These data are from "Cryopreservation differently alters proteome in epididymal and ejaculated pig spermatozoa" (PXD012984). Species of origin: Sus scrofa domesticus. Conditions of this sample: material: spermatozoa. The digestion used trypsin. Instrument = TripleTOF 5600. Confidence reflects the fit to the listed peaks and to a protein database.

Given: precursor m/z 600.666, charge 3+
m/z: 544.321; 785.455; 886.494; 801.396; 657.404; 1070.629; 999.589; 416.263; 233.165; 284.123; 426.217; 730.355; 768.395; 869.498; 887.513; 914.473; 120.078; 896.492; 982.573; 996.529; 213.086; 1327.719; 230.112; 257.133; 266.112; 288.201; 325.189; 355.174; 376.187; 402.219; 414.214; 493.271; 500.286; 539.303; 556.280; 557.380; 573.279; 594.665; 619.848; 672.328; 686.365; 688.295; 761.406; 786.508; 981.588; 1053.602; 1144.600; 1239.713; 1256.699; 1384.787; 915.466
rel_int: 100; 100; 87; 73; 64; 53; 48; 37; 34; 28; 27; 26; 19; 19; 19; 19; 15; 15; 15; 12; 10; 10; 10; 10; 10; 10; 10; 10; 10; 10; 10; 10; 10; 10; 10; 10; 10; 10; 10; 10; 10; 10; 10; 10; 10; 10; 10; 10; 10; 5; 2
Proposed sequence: FLDPAWALTQLQQLR, 0.99
Modified residues: none | Chemical formula: C84H130N22O22 | Monoisotopic mass: 1798.9730 Da | Explained intensity: 75% | Cleavages seen: 10 of 14 | Observed mass: 1798.976 Da | Order taken from the database: F1-D3, P4-A5, L14-R15
Interpreted peaks: y2 (288.201), y3 (416.263), y4 (544.321), y5 (657.404), y6 (785.455), y7 (886.494), y8 (999.589), y9 (1070.629), y10 (1256.699), b3 (376.187), b6 (730.355), b7 (801.396), b8 (914.473), y7-NH3 (869.498), y8-H2O (981.588), y8-NH3 (982.573), y9-NH3 (1053.602), y10-H2O(2+) (619.848), y13-H2O(2+) (761.406), a2 (233.165), precursor-H2O(3+) (594.665), internal-DP (213.086), internal-TQ (230.112), internal-DPA (284.123), internal-PAW (355.174), F immonium (120.078)